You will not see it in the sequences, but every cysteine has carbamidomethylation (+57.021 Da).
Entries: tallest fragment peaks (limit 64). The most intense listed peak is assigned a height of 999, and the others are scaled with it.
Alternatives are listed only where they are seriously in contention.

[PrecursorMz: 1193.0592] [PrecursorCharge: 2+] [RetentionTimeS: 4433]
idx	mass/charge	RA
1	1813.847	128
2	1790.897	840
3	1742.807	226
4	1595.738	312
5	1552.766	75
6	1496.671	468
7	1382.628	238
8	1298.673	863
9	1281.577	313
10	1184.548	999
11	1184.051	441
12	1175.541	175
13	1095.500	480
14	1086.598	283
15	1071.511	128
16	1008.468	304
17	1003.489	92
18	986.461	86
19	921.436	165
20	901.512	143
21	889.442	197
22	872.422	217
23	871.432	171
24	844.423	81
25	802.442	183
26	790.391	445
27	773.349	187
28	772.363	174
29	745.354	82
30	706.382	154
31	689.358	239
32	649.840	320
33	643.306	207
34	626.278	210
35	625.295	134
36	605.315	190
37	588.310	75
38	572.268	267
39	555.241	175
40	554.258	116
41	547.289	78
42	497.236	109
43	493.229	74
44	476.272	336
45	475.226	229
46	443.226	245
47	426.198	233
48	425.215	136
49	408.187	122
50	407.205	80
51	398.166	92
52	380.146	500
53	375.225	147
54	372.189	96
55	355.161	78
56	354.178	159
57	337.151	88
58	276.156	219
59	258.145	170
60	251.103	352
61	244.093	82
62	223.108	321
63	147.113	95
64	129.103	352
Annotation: 147.113 y1+ +K | 276.156 y2+ +E | 375.225 y3+ +V | 476.272 y4+ +T | 605.315 y5+ +E | 790.391 y7+ +GQ | 921.436 y8+ +M | 1008.468 y9+ +S | 1095.500 y10+ +S | 1281.577 y11+ +W | 1382.628 y12+ +T | 1496.671 y13+ +N | 1742.807 y15+ +FV | 1813.847 y16+ +A | 1071.511 y19++ +KAE | 244.093 b2+ +QD | 372.189 b3+ +K | 443.226 b4+ +A | 572.268 b5+ +E | 643.306 b6+ +A | 889.442 b8+ +FV | 1003.489 b9+ +N | 129.103 y1-H2O+ | 258.145 y2-H2O+ | 354.178 b3-H2O+ | 355.161 b3-NH3+ | 425.215 b4-H2O+ | 426.198 b4-NH3+ | 554.258 b5-H2O+ | 555.241 b5-NH3+ | 625.295 b6-H2O+ | 626.278 b6-NH3+ | 772.363 b7-H2O+ | 773.349 b7-NH3+ | 871.432 b8-H2O+ | 872.422 b8-NH3+ | 986.461 b9-NH3+ | 1184.051 precursor-H2O++ | 1184.548 precursor-NH3++
Shortlist:
1. QDKAEAFVNTWSSMGQETVEK (99%)
Modifications: none
Elemental formula: C102H157N27O37S
Calculated mass: 2384.0954 Da
Taxon: Homo sapiens
Precursor neutral mass: 2384.104 Da

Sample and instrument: Source species: Homo sapiens. Recorded for this sample: material: bladder tissue; method: LC-MS/MS, Q Exactive HF. The enzyme used for digestion was trypsin. Tandem mass spectra were obtained by HCD.